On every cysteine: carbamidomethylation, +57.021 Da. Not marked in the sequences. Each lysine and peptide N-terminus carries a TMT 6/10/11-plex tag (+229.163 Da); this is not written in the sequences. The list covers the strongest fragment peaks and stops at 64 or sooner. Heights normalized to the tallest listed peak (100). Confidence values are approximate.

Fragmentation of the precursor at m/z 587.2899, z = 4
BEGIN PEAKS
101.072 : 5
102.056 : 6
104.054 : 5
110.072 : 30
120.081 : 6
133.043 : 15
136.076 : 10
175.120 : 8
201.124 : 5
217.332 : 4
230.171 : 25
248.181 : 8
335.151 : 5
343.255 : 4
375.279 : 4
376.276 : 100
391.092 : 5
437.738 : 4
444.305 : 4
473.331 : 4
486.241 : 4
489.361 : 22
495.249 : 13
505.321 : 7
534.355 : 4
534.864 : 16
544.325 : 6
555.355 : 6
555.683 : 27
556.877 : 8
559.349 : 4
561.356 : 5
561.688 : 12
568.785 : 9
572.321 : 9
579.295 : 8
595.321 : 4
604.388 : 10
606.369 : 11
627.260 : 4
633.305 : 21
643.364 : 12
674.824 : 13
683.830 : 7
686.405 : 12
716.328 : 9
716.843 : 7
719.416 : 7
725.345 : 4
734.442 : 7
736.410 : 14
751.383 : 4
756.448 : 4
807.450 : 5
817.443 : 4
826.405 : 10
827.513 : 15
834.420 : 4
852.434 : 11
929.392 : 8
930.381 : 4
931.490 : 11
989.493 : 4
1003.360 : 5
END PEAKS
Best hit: AYDATTHFETTCDDIK (99%)
PTMs: only the fixed ones; Chemical formula: C96[13C]8H158N22[15N]2O35S; Precursor mass error: +2.3 ppm; Cleavages seen: 11 of 15; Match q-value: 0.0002; From protein: Rab GDP dissociation inhibitor beta (Gdi2, P50399); Species: Rattus norvegicus; Measured neutral mass: 2345.130 Da; Order not shown by the fragments: A1-D3, A4-T5, T11-C12
Fragment matches: 376.276 [y1+]; 489.361 [y2+]; 604.388 [y3+]; 719.416 [y4+]; 579.295 [b3+]; 751.383 [b5+]; 852.434 [b6+]; 989.493 [b7+]; 495.249 [b7++]; 568.785 [b8++]; 633.305 [b9++]; 683.830 [b10++]; 929.392 [b14++]; 834.420 [b6-H2O+]; 486.241 [b7-H2O++]; 674.824 [b10-H2O++]; 725.345 [b11-H2O++]; 391.092 [int(CDD)]; 102.056 [imm(E)]; 110.072 [imm(H)]; 120.081 [imm(F)]; 133.043 [imm(C(cam))]; 136.076 [imm(Y)]; 230.171 [cleaved tag]

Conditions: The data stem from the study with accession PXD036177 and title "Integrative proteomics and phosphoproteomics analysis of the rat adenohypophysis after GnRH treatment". The origin of the sample is Rattus norvegicus. Conditions of this sample: material: adenohypophysis; multiplexed conditions: negative control and GnRH (gonadorelin) treated. The enzyme used for digestion was trypsin. Fragment spectra were generated by HCD and measured on Q Exactive HF.